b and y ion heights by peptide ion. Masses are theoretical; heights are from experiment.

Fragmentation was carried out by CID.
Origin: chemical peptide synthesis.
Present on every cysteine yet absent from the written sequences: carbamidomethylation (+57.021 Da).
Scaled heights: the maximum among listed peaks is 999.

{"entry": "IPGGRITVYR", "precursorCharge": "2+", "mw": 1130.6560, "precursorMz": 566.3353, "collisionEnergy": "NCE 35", "mzs": [175.119, 211.144, 326.195, 338.182, 404.245, 432.756, 437.251, 461.267, 481.288, 509.793, 538.298, 594.372, 651.382, 695.420, 794.488, 921.526, 957.552], "intensities": [195, 24, 24, 97, 24, 97, 73, 244, 244, 999, 317, 24, 390, 49, 195, 49, 779], "ann": ["y1", "b2", "y5(2+)", "y2", "y6(2+)", "y7(2+)", "y3", "y8(2+)", "b5", "y9(2+)", "y4", "b6", "y5", "b7", "b8", "y8", "b9"]}

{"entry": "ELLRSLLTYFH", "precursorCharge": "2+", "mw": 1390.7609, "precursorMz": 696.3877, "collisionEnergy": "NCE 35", "mzs": [243.134, 303.145, 397.216, 463.787, 466.208, 512.319, 518.782, 545.319, 567.256, 575.324, 599.351, 618.853, 631.866, 680.340, 712.435, 793.424, 825.519, 880.456, 926.567, 1036.557, 1089.630, 1149.641, 1236.699], "intensities": [10, 170, 30, 20, 120, 40, 20, 30, 170, 30, 40, 30, 90, 80, 50, 20, 240, 60, 270, 20, 490, 20, 999], "ann": ["b2", "y2", "y6(2+)", "b8(2+)", "y3", "b4", "y8(2+)", "b9(2+)", "y4", "y9(2+)", "b5", "b10(2+)", "y10(2+)", "y5", "b6", "y6", "b7", "y7", "b8", "y8", "b9", "y9", "b10"]}

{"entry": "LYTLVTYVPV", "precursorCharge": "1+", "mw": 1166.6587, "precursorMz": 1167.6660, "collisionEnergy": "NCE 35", "mzs": [590.355, 790.471, 854.466, 891.519, 953.534, 1050.587], "intensities": [14, 56, 183, 14, 999, 14], "ann": ["b5", "y7", "b7", "y8", "b8", "b9"]}

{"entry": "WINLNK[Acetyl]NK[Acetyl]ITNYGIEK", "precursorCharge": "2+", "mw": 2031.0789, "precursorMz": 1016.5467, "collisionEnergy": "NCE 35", "mzs": [300.171, 389.239, 414.214, 446.261, 527.298, 609.324, 641.341, 696.380, 712.388, 723.367, 753.402, 793.920, 809.944, 811.446, 822.431, 824.415, 866.965, 878.973, 923.507, 925.489, 937.499, 943.494, 1095.595, 1107.604, 1208.679, 1221.647, 1309.726, 1391.753, 1423.769, 1505.796, 1586.833, 1618.880, 1643.854, 1732.923, 1756.938, 1885.981], "intensities": [20, 40, 150, 310, 80, 330, 100, 20, 10, 350, 130, 200, 70, 200, 20, 999, 589, 20, 50, 90, 490, 60, 150, 230, 250, 529, 110, 310, 110, 410, 130, 130, 20, 70, 70, 30], "ann": ["b2", "y3", "b3", "y4", "b4", "y5", "b5", "y11(2+)", "b11(2+)", "y6", "y12(2+)", "b12(2+)", "y13(2+)", "b6", "b13(2+)", "y7", "y14(2+)", "b14(2+)", "y15(2+)", "b7", "y8", "b15(2+)", "b8", "y9", "b9", "y10", "b10", "y11", "b11", "y12", "b12", "y13", "b13", "y14", "b14", "b15"]}

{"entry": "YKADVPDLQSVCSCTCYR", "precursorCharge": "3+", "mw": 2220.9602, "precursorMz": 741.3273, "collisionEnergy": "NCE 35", "mzs": [292.166, 338.182, 380.149, 395.193, 423.665, 451.735, 478.230, 498.213, 503.681, 515.764, 553.215, 559.280, 577.298, 596.731, 599.261, 608.814, 660.760, 674.351, 688.829, 717.302, 732.345, 759.291, 774.816, 789.378, 812.361, 823.342, 846.323, 862.885, 872.876, 902.462, 942.900, 965.908, 1006.354, 1024.432, 1029.956, 1030.520, 1105.422, 1117.552, 1192.454, 1216.621, 1376.651], "intensities": [30, 50, 20, 10, 40, 20, 30, 120, 260, 60, 130, 160, 689, 140, 240, 100, 120, 50, 110, 90, 270, 150, 20, 80, 60, 999, 390, 60, 80, 100, 30, 70, 709, 80, 10, 120, 70, 60, 140, 90, 10], "ann": ["b2", "y2", "y5(2+)", "b7(2+)", "y6(2+)", "b8(2+)", "b4", "y3", "y7(2+)", "b9(2+)", "y8(2+)", "b10(2+)", "b5", "y9(2+)", "y4", "b11(2+)", "y10(2+)", "b6", "b12(2+)", "y11(2+)", "b13(2+)", "y5", "y12(2+)", "b7", "b14(2+)", "y13(2+)", "y6", "b15(2+)", "y14(2+)", "b8", "b16(2+)", "y16(2+)", "y7", "b17(2+)", "y17(2+)", "b9", "y8", "b10", "y9", "b11", "b12"]}

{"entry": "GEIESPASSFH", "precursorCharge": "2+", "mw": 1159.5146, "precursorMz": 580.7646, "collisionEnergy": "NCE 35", "mzs": [187.071, 300.155, 303.145, 366.669, 390.177, 429.198, 431.190, 477.209, 487.733, 516.230, 548.246, 552.254, 613.283, 645.299, 684.320, 732.331, 771.352, 858.384, 861.374, 974.458, 1005.452], "intensities": [70, 220, 20, 30, 90, 310, 10, 90, 979, 420, 40, 10, 10, 949, 50, 999, 60, 20, 629, 170, 20], "ann": ["b2", "b3", "y2", "y7(2+)", "y3", "b4", "y8(2+)", "y4", "y9(2+)", "b5", "y5", "y10(2+)", "b6", "y6", "b7", "y7", "b8", "b9", "y8", "y9", "b10"]}

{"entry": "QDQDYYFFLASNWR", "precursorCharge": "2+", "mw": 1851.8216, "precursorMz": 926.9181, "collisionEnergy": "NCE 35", "mzs": [361.198, 372.151, 475.241, 487.178, 562.273, 633.310, 650.242, 746.394, 805.375, 813.305, 893.463, 960.373, 1040.531, 1107.442, 1203.595, 1220.526, 1291.563, 1366.658, 1378.595, 1481.685, 1492.638, 1609.743, 1678.717], "intensities": [80, 30, 120, 30, 649, 999, 80, 490, 40, 110, 639, 110, 669, 130, 689, 210, 240, 180, 70, 90, 30, 50, 20], "ann": ["y2", "b3", "y3", "b4", "y4", "y5", "b5", "y6", "y12(2+)", "b6", "y7", "b7", "y8", "b8", "y9", "b9", "b10", "y10", "b11", "y11", "b12", "y12", "b13"]}

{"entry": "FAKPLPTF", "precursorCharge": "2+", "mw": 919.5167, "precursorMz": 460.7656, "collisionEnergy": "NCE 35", "mzs": [166.086, 219.113, 267.134, 279.176, 327.702, 347.208, 364.187, 378.226, 387.231, 444.261, 557.345, 574.324, 654.397, 702.419, 755.445, 773.456], "intensities": [739, 240, 430, 50, 160, 220, 699, 669, 80, 120, 759, 330, 150, 490, 999, 100], "ann": ["y1", "b2", "y2", "b5(2+)", "b6(2+)", "b3", "y3", "b7(2+)", "y7(2+)", "b4", "b5", "y5", "b6", "y6", "b7", "y7"]}

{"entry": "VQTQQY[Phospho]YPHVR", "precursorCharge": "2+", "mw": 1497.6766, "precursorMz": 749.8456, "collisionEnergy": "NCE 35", "mzs": [228.134, 274.187, 329.182, 411.246, 457.241, 508.299, 521.729, 585.299, 585.758, 636.282, 662.790, 671.362, 700.311, 828.329, 914.392, 991.392, 1042.451, 1170.509, 1225.504, 1271.557, 1324.572], "intensities": [50, 40, 50, 40, 50, 839, 50, 90, 40, 999, 10, 529, 160, 160, 509, 260, 340, 30, 40, 370, 130], "ann": ["b2", "y2", "b3", "y3", "b4", "y4", "y7(2+)", "b5", "y8(2+)", "y9(2+)", "b10(2+)", "y5", "y10(2+)", "b6", "y6", "b7", "y7", "y8", "b9", "y9", "b10"]}

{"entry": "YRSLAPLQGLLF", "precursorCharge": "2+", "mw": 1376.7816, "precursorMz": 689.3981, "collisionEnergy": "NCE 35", "mzs": [279.170, 320.172, 449.276, 465.264, 493.775, 520.288, 550.317, 577.334, 591.325, 606.859, 607.866, 787.471, 801.462, 858.508, 929.520, 971.592, 986.542, 1058.625, 1099.626, 1212.710], "intensities": [110, 30, 30, 20, 30, 50, 330, 50, 599, 999, 460, 500, 50, 70, 140, 10, 40, 50, 330, 30], "ann": ["y2", "b2", "y4", "b8(2+)", "b9(2+)", "b4", "b10(2+)", "y5", "b5", "b11(2+)", "y11(2+)", "y7", "b7", "y8", "b8", "y9", "b9", "y10", "b10", "b11"]}

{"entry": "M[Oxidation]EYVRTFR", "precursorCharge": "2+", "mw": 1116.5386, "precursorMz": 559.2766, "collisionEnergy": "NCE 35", "mzs": [175.119, 277.085, 290.172, 322.187, 339.706, 421.238, 423.235, 440.149, 485.759, 539.217, 579.336, 678.405, 695.318, 796.366, 841.468, 943.434], "intensities": [100, 40, 10, 70, 20, 999, 160, 90, 30, 60, 30, 20, 60, 40, 20, 230], "ann": ["y1", "b2", "y4(2+)", "y2", "y5(2+)", "y6(2+)", "y3", "b3", "y7(2+)", "b4", "y4", "y5", "b5", "b6", "y6", "b7"]}